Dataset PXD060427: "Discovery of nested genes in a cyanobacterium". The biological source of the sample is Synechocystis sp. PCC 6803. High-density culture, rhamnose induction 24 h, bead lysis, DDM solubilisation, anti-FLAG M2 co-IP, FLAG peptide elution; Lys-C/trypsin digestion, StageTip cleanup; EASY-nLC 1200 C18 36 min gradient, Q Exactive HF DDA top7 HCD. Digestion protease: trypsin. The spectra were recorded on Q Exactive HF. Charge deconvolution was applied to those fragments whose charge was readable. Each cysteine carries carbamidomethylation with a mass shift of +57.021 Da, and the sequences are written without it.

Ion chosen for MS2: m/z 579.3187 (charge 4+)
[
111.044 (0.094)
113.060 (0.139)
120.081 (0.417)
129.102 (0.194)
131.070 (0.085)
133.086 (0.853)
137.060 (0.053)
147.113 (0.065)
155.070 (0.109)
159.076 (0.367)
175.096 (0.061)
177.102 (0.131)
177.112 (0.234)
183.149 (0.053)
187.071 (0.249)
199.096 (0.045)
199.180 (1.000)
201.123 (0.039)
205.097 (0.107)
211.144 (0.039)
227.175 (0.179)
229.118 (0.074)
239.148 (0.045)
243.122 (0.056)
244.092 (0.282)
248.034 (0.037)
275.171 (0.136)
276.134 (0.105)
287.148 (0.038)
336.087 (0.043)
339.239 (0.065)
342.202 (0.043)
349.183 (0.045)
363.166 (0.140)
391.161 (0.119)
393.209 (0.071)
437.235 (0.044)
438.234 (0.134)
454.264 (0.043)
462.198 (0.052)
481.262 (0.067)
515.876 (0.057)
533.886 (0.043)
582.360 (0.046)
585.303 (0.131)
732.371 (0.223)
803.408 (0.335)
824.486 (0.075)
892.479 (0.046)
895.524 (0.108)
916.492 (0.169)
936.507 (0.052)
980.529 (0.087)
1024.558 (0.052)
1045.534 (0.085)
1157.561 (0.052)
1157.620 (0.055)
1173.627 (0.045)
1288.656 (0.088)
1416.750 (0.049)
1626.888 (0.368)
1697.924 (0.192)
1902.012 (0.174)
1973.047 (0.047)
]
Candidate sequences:
#1 LIDAGFAPLKDKEIAFFYGAK: secure, 99%
Calculated mass: 2313.2409 Da
Precursor error: +2.1 ppm
Share of listed intensity explained: 67%
Bond coverage: 16 of 20
Taxon: Synechocystis sp.
Neutral mass: 2313.246 Da
Order taken from the database: G5-F6, P8-L9, G19-A20
Assigned peaks: a2 = 199.180, immonium F = 120.081, y14 = 1626.888, internal DA-28 = 159.076, y7 = 803.408, internal DAG = 244.092, internal DA = 187.071, y6 = 732.371, y1-18 = 129.102, y15 = 1697.924, b2 = 227.175, y17 = 1902.012, y8 = 916.492, y3 = 275.171, y4 = 438.234, y5 = 585.303, internal GF-28 = 177.102, internal DAGF = 391.161, internal GF = 205.097, internal AGF = 276.134, y11 = 1288.656, y9 = 1045.534, internal ID = 229.118, y1 = 147.113, internal PLK = 339.239, precursor^2 = 1157.620, internal PL-28 = 183.149, y12 = 1416.750, y18 = 1973.047, internal PLKDK = 582.360, y10 = 1173.627, internal PLKD = 454.264, b3 = 342.202, y2-17 = 201.123, internal PL = 211.144